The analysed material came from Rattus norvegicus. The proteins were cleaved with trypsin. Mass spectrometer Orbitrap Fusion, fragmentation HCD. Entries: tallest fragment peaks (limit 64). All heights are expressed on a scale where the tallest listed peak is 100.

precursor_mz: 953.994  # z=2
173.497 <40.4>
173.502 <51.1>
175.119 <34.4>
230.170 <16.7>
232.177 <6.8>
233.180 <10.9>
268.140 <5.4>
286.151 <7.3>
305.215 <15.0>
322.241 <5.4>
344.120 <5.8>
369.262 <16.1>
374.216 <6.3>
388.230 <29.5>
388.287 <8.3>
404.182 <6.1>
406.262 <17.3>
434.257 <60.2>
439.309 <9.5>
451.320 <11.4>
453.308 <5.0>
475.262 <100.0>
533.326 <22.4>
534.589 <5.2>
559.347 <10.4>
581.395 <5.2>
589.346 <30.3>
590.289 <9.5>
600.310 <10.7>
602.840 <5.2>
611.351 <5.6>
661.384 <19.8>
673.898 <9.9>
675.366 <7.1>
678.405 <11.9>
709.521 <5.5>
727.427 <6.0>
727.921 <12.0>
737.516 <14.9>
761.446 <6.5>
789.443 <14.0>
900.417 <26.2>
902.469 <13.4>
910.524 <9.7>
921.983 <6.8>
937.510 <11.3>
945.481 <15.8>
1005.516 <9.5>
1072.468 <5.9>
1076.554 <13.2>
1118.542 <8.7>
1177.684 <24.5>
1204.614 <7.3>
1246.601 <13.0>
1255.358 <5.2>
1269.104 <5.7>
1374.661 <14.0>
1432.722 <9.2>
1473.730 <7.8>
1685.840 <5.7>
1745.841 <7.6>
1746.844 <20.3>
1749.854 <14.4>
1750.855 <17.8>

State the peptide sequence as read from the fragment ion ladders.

A precursor at m/z 953.994 with charge 2+ means a neutral mass of 1905.973 Da.

y ladder as read from the C-terminus, with water plus a proton (19.018) as the base:
y1 175.119: +156.101 = R
y3 374.216: +199.097 = perhaps A + Q (order unknown)
y4 475.262: +101.046 = T
y5 590.289: +115.027 = D
y? 902.469: +312.180 = a gap, not read here
y? 1118.542: +216.073 = perhaps D + T, or E + S (order unknown)
y? 1246.601: +128.059 = Q
y? 1374.661: +128.060 = Q
y? 1473.730: +99.069 = V
Intact peptide (MH+) less the final y ion: 433.25 = E with the terminal +304.21

From a start of one proton (1.007), the b ions read from the N-terminal end:
b1 434.257: +433.250 = E with the terminal +304.21
b2 533.326: +99.069 = V
b3 661.384: +128.058 = Q
b4 789.443: +128.059 = Q
b6 1005.516: +216.073 = perhaps D + T, or E + S (order unknown)
b7 1076.554: +71.038 = A
b8 1204.614: +128.060 = Q
b10 1432.722: +228.108 = perhaps D + L/I, or E + V, or M + P (order unknown)

The complement of y 590.289 lies 113.09 from b 1204.614: L/I

Partial sequence: [TMTpro]-EVQQ[216.073 Da]AQLDT[199.097 Da]R. L = Leu or Ile.

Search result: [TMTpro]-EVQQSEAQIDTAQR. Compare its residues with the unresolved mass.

- SE: calculated 216.075, observed 216.073
- AQ: calculated 199.096, observed 199.097
The peptide's calculated mass is 1905.972 Da.

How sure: high, 99%
Peaks accounted for: 475.262 -> y4; 434.257 -> b1; 175.119 -> y1; 533.326 -> b2; 661.384 -> b3; 406.262 -> a1; 945.481 -> precursor-NH3++; 305.215 -> whole tag; 789.443 -> b4; 1374.661 -> y12; 902.469 -> y8; 1076.554 -> b7; 1246.601 -> y11; 1005.516 -> b6; 590.289 -> y5; 1432.722 -> b10; 1118.542 -> y10; 1473.730 -> y13; 286.151 -> y2-NH3; 1204.614 -> b8; 761.446 -> a4; 374.216 -> y3